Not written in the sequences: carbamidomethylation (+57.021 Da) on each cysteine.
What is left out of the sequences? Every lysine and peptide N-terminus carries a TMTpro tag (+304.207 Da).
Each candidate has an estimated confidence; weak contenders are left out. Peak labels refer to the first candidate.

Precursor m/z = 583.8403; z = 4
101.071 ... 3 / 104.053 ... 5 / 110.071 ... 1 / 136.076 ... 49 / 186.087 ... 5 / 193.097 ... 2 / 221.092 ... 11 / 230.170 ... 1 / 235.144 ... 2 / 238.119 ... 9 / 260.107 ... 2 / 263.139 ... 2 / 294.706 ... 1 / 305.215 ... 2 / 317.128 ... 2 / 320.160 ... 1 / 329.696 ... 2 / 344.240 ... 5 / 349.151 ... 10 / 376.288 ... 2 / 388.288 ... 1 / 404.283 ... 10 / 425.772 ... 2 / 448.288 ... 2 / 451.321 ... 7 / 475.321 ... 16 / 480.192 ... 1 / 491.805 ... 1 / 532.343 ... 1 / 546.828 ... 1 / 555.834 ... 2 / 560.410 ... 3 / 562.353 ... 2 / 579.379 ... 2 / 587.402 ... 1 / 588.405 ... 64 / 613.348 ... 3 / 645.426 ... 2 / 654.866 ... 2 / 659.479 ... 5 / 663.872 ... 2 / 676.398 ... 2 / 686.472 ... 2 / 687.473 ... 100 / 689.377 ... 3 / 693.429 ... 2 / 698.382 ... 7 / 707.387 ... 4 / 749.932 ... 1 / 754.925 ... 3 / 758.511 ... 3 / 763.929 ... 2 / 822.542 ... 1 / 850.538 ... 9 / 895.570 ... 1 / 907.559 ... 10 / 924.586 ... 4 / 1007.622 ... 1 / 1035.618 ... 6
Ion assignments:
y(1) +K: 451.321
y(2) +Q: 579.379
y(3) +N: 693.429
b(1) +V: 404.283
b(2) +Q: 532.343
b(3) +L: 645.426
b(4) +L: 758.511
b(5) +H: 895.570
b(5)++: 448.288
b(6)++ +S: 491.805
b(7)++ +Q: 555.834
b(8)++ +N[Deamidated]: 613.348
b(9)++ +T: 663.872
b(10)++ +S: 707.387
b(11)++ +L: 763.929
y(2)-NH3: 562.353
y(3)-NH3: 676.398
b(7)-H2O++: 546.828
b(9)-H2O++: 654.866
b(10)-H2O++: 698.382
b(11)-H2O++: 754.925
a(1): 376.288
imm. Q: 101.071
imm. H: 110.071
whole tag: 305.215
First choice: VQLLHSQN[Deamidated]TSLINQK
Estimated confidence: 0.95
Modified residues: deamidation on N8 | Elemental formula: C90[13C]14H176N24[15N]4O31 | Calculated mass: 2331.3407 Da | Precursor mass error: -3.7 ppm | Cleavages seen: 14 of 14 | Residues whose order the peaks leave open: none

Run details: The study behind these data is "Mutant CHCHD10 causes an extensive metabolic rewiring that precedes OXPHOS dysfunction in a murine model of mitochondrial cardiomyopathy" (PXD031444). Sample organism: Mus musculus. Sample conditions: material: heart. Digest: trypsin. Which instrument and fragmentation? Orbitrap Fusion Lumos and HCD.